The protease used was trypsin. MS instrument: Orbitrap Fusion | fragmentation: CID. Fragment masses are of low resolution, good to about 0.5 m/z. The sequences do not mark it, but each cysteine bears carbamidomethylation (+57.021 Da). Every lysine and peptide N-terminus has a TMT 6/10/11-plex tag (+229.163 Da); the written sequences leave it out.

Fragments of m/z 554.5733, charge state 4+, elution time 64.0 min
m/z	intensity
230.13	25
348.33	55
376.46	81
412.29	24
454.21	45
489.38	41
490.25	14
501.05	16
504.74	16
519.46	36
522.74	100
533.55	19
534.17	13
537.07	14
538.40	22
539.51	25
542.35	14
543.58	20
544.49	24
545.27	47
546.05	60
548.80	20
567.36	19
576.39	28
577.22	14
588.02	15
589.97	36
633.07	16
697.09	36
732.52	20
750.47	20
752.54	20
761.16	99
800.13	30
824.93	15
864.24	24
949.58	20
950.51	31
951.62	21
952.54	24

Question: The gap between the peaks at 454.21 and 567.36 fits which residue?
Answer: Delta = 113.15; match: leucine or isoleucine (L/I) (residue mass 113.08).

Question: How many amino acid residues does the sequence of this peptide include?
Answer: Number of residues: 16.

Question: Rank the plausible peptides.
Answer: SHLQGAQARPPPEQLK - almost certain, 99%

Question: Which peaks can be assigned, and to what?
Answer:
348.33 → b4^2
376.46 → y1
412.29 → b6^2
454.21 → b2
489.38 → y2
490.25 → y2 isotope
519.46 → y7^2
539.51 → a3
567.36 → b3
589.97 → b9^2
633.07 → y9^2
697.09 → y10^2
732.52 → y11^2
752.54 → b5
761.16 → y12^2
800.13 → b13^2
824.93 → y13^2
864.24 → b14^2
950.51 → y15^2

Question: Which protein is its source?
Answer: Rho GTPase-activating protein 31 (ARHGAP31, Q2M1Z3), residues 418 to 433.

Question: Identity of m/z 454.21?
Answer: Ion b2 is the peak at m/z 454.21: the first 2 residues (SH), charge 1+.